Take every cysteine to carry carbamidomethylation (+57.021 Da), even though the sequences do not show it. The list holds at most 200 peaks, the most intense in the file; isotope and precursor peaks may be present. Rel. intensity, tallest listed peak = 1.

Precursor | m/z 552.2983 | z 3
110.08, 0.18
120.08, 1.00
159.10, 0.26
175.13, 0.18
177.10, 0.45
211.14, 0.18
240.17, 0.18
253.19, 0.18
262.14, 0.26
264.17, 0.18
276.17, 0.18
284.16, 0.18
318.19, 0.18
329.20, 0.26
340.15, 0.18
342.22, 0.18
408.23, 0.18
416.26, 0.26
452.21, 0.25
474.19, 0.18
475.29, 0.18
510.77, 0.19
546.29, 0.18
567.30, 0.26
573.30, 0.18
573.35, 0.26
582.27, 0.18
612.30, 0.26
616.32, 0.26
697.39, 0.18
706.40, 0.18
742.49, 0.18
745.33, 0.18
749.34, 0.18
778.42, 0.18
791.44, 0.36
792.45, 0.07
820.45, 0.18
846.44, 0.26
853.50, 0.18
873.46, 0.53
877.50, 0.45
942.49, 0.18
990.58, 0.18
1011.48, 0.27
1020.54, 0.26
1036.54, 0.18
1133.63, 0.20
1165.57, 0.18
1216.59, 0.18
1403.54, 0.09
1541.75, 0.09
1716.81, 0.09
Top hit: GFGFILFKEPASVDK [probable]
Chemical formula: C80H119N17O21
Mass error: -2.2 ppm
Share of listed intensity explained: 26%
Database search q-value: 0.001
Protein: Heterogeneous nuclear ribonucleoprotein A/B (LOC109102209, A0A8C1GVS9)
Organism: Cyprinus carpio
Observed mass: 1653.873 Da
Assigned peaks: 262.14 y2; 873.46 y8; 1020.54 y9; 510.77 y9^2+; 1133.63 y10; 697.39 y12^2+; 177.10 a2; 120.08 imm(F)

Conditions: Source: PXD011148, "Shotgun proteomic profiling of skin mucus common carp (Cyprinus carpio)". Species sampled: Cyprinus carpio. Recorded for this sample: material: skin mucus; treatment: Ichthyophthirius multifiliis exposure by cohabitation; time: 1 day post-exposure; group: exposed 1 day. The proteins underwent trypsin digestion. Spectra were acquired on TripleTOF 5600.